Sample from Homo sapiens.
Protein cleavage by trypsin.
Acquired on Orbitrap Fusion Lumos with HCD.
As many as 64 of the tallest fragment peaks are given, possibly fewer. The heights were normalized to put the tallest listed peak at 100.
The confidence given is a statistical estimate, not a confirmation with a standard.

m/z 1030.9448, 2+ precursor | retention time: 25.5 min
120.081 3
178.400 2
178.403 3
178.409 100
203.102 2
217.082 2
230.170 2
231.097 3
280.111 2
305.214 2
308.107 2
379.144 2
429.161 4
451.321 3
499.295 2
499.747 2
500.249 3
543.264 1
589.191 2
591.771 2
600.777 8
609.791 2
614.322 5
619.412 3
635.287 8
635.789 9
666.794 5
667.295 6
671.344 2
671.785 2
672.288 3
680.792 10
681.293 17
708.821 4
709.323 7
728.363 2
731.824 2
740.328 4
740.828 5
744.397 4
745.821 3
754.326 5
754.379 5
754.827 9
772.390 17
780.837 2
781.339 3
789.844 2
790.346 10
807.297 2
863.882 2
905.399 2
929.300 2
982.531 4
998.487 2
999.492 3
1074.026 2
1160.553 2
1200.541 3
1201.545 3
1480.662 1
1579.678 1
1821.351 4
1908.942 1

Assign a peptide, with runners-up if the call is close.
1. (+304.21)-GHDGTPESDC(+57.02)FAFTES: 99%

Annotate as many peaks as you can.
772.390 b5; 680.792 b10++; 754.827 b11++ 13C; 600.777 b9++; 754.326 b11++; 614.322 b3; 754.379 b5-H2O; 744.397 a5; 429.161 int. PESD; 1201.545 b9 13C; 120.081 immonium F; 781.339 b12-H2O++ 13C; 999.492 b7 13C; 1200.541 b9; 672.288 b10-H2O++ 13C; 671.785 b10-H2O++; 998.487 b7; 499.295 b2; 217.082 y2-H2O; 789.844 b12++; 591.771 b9-H2O++; 379.144 int. C(+57.02)FA; 671.344 b4; 780.837 b12-H2O++; 589.191 int. PESDC(+57.02); 305.214 tag ion; 543.264 b8++

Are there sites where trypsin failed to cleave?
No missed cleavages.

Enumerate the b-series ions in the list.
b2, b3, b4, b5, b7, b8, b9, b10, b11 and b12.

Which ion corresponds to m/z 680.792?
The ion b10++ accounts for m/z 680.792: the first 10 residues (GHDGTPESDC), charge 2+.

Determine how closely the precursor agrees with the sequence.
m/z calculated: 1030.9450. Resulting error: -0.2 ppm.